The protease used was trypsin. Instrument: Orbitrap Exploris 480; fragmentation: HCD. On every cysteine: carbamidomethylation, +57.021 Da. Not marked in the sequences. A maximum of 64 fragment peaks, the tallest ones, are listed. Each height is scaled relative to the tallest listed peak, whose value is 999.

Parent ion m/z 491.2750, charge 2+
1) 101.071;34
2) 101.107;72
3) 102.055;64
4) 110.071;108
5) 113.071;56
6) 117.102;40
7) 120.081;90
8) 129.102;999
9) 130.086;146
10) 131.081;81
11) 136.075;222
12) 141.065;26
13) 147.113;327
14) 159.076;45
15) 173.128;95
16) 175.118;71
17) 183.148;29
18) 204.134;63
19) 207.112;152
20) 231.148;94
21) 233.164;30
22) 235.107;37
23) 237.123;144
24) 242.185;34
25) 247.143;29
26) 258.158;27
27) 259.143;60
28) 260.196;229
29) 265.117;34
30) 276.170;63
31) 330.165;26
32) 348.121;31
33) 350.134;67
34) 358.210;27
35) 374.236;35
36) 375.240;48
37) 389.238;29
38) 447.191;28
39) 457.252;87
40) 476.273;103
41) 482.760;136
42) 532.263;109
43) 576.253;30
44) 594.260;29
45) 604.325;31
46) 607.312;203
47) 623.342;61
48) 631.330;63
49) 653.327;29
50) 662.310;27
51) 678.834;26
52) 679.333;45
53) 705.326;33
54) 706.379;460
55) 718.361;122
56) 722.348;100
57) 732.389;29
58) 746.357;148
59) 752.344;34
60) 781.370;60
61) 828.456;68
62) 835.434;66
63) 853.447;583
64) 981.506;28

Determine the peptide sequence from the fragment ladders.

The precursor sits at m/z 491.2750 with charge 2+, so the neutral mass is 980.535 Da.

The y series goes from the C-terminus, and its starting value is water plus a proton (19.018):
y1 147.113: +128.095 = K
y2 260.196: +113.083 = L/I
y3 389.238: +129.042 = E
y4 476.273: +87.035 = S
y5 607.312: +131.039 = M
y6 706.379: +99.067 = V
y7 853.447: +147.068 = F
Between the last y ion and the whole peptide (MH+): 128.10 = K

The b-ion series, read from the N-terminus, with a start of 1.007 (one proton):
b2 276.170: +275.163 = possibly F + K (order not shown)
b3 375.240: +99.070 = V
b? 722.348: +347.108 = a gap of unknown composition
b? 835.434: +113.086 = L/I
Last b -> MH+ - H2O (whole peptide): 128.10 = K

With a calculated mass of 980.536 Da, KFVMSELK is the matched peptide. The masses do not tell L from I, so that choice is not read from the ladders.

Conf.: very strong
Ions assigned: 101.107 [a1+], 102.055 [E immonium], 120.081 [F immonium], 129.102 [y1-H2O+], 130.086 [y1-NH3+], 147.113 [y1+], 242.185 [y2-H2O+], 247.143 [FV internal], 258.158 [b2-H2O+], 259.143 [b2-NH3+], 260.196 [y2+], 276.170 [b2+], 330.165 [SEL internal], 348.121 [MSE internal], 358.210 [b3-NH3+], 375.240 [b3+], 389.238 [y3+], 447.191 [VMSE internal], 476.273 [y4+], 482.760 [precursor-NH3++], 607.312 [y5+], 705.326 [b6-NH3+], 706.379 [y6+], 722.348 [b6+], 835.434 [b7+], 853.447 [y7+]